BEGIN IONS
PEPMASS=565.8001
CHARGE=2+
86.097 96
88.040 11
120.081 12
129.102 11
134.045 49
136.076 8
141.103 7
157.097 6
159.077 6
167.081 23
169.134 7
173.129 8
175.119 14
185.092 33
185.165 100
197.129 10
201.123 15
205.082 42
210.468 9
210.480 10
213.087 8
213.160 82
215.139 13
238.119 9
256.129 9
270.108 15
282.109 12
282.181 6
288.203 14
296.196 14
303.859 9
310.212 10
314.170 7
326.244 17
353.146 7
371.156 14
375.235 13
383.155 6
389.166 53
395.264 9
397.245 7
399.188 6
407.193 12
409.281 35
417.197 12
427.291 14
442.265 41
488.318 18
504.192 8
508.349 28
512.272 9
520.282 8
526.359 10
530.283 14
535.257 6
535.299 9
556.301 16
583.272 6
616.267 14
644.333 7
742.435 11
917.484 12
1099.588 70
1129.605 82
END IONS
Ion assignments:
a2 185.17
imm L/I 86.10
b2 213.16
y4 389.17
y1 134.05
y2 205.08
b4-H2O 409.28
int PS 185.09
b5-H2O 508.35
int PS-H2O 167.08
b3 326.24
int TV 201.12
b4 427.29
y4-H2O 371.16
int LT 215.14
int TVTD 417.20
imm D 88.04
b7 742.44
int LT-H2O 197.13
b5 526.36
int PSA 256.13
int PSA-H2O 238.12
int TV-CO 173.13
int DP 213.09
y5 504.19
int SA 159.08
int PS-CO 157.10
Hits:
  VILTVTDPSAD (0.99)
Modifications: none
Elemental formula: C49H83N11O19
Precursor error: -0.9 ppm
Protein: Uncharacterized protein (NVIE_016740, A0A060HS03)
Species: Nitrososphaera viennensis
Observed mass: 1129.586 Da
Cleavage: one end was not made by the enzyme
Residues whose order the peaks leave open: V1-I2, P8-S9

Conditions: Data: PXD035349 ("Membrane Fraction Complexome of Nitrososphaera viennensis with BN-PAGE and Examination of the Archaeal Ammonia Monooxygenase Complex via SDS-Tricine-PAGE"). The sample was prepared from Nitrososphaera viennensis EN76. Sample details: strain: EN76; material: membrane fraction; medium: freshwater medium with ammonium chloride and pyruvate; setting: continuous bioreactor culture; extract: n-dodecyl-beta-D-maltoside solubilised membrane proteins, gel bands. Protease: trypsin. For these measurements the instrument was Q Exactive HF. The peak lists were processed by MaxQuant, which moves fragments of known charge to their 1+ m/z.